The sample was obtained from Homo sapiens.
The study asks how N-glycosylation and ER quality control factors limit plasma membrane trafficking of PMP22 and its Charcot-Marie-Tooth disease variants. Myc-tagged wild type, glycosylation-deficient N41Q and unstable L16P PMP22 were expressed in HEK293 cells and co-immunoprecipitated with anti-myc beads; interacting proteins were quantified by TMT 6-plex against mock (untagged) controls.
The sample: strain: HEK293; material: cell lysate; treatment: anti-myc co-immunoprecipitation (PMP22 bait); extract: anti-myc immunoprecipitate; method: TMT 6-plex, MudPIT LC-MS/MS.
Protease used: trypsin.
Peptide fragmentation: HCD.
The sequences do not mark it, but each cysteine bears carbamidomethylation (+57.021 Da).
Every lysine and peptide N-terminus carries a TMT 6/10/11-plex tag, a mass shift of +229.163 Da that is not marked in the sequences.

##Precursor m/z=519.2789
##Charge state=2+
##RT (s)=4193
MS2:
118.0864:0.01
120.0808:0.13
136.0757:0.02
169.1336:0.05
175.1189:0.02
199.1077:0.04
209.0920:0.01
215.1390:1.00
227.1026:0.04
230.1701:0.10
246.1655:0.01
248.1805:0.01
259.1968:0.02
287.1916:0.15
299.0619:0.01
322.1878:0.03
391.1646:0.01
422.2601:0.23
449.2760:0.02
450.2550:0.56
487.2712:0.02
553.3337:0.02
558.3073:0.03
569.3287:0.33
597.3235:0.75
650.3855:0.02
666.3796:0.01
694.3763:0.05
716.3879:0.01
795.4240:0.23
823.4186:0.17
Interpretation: GYFPEPV 0.98
Mods: only the fixed ones
Precursor error: +0.0 ppm
Share of listed intensity explained: 94%
Bonds covered: 6 of 6
Annotated peaks: 118.0864 y1; 120.0808 imm. F; 136.0757 imm. Y; 199.1077 internal PE-28; 209.0920 internal PE-18; 215.1390 y2; 227.1026 internal PE; 230.1701 intact tag; 259.1968 a1; 287.1916 b1; 422.2601 a2; 450.2550 b2; 569.3287 a3; 597.3235 b3; 666.3796 a4; 694.3763 b4; 795.4240 a5; 823.4186 b5